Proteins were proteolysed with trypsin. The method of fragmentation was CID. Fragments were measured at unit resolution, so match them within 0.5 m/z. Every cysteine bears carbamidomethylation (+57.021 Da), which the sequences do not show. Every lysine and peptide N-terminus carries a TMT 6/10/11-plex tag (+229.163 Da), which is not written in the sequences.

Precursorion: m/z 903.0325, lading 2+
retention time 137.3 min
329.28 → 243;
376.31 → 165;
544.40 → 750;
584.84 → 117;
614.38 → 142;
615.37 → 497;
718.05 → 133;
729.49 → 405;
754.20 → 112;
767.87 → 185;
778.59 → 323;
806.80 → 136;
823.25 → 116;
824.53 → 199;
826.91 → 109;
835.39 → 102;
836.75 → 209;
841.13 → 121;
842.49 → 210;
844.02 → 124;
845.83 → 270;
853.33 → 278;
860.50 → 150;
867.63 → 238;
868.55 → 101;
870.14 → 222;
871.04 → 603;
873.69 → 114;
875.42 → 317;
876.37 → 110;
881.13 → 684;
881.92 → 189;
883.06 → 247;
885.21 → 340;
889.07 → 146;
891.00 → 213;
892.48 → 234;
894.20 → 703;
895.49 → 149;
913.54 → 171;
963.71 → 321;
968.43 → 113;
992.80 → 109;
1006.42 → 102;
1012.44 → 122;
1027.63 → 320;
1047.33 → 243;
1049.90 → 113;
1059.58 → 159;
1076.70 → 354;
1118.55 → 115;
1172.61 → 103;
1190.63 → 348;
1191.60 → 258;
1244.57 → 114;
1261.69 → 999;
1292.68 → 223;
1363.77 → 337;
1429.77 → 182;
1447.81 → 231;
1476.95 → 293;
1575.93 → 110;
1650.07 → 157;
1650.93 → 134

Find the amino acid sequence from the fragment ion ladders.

The precursor ion (m/z 903.0325, charge 2+) has a neutral mass of 1804.050 Da.

Starting from water plus a proton (19.018), the y series reads from the C-terminus:
y1 376.31: +357.29 = K(+229.16)
y3 544.40: +168.09 = maybe A + P; order not shown
y4 615.37: +70.97 = A
y5 778.59: +163.22 = Y
y6 892.48: +113.89 = N
y7 963.71: +71.23 = A
y8 1076.70: +112.99 = L/I
y10 1292.68: +215.98 = maybe D + T, or E + S; order not shown
y11 1363.77: +71.09 = A
y12 1476.95: +113.18 = L/I
Subtract the last y ion from the whole peptide (MH+): 328.11 = V with the terminal +229.16

b ladder, read from the N-terminal end, beginning with a proton (1.007):
b1 329.28: +328.27 = V with the terminal +229.16
b? 614.38: +285.10 = maybe E + R, or V + W; order not shown
b? 729.49: +115.11 = D
b? 842.49: +113.00 = L/I
b? 913.54: +71.05 = A
b? 1027.63: +114.09 = N
b? 1190.63: +163.00 = Y
b? 1261.69: +71.06 = A
b? 1429.77: +168.08 = maybe A + P; order not shown
MH+ minus water minus the last b ion: 357.28 = K(+229.16)

Joining the ladders at b 614.38 and y 1292.68: 101.00 = T

Sequence with mass gaps: VLATDLANYA{168.08}K. Leu and Ile weigh the same, so both are written L.

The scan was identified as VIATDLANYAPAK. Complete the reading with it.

- PA: calculated 168.090, observed 168.08
The whole peptide comes to 1804.050 Da, against 1804.050 measured.

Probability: 99%
Fragment annotation:
376.31,y1
544.40,y3
615.37,y4
778.59,y5
892.48,y6
963.71,y7
1076.70,y8
1292.68,y10
1363.77,y11
1476.95,y12
329.28,b1
614.38,b4
729.49,b5
842.49,b6
913.54,b7
1027.63,b8
1190.63,b9
1261.69,b10
1429.77,b12
1059.58,y8-NH3
824.53,b6-H2O
895.49,b7-H2O
1172.61,b9-H2O
1244.57,b10-NH3
894.20,precursor-H2O++